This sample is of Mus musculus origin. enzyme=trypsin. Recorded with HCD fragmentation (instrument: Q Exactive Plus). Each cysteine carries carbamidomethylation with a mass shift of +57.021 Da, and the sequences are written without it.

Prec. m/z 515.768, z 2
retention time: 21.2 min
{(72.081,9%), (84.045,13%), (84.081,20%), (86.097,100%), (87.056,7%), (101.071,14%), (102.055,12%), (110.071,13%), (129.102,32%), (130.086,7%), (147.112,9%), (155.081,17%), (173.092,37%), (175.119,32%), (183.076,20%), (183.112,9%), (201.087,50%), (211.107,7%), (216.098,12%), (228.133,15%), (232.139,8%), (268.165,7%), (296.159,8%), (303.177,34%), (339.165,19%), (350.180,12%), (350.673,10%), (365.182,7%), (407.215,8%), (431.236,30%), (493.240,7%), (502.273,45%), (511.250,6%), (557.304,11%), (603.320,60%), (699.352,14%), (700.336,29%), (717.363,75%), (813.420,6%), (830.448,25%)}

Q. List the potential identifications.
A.
* EALNTAQGAR, probability 99%

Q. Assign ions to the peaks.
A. 84.045 (imm E-H2O), 86.097 (imm L/I), 87.056 (imm N), 101.071 (imm Q), 102.055 (a1), 173.092 (a2), 175.119 (y1), 183.076 (b2-H2O), 201.087 (b2), 216.098 (int. NT), 228.133 (int. LN), 296.159 (b3-H2O), 303.177 (y3), 350.180 (y7-H2O^2), 350.673 (y7-NH3^2), 407.215 (y8-NH3^2), 431.236 (y4), 502.273 (y5), 511.250 (b5-H2O), 603.320 (y6), 699.352 (y7-H2O), 700.336 (y7-NH3), 717.363 (y7), 813.420 (y8-NH3), 830.448 (y8)

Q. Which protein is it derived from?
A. Transmembrane protein 65 (Tmem65, Q4VAE3), residues 58 to 67.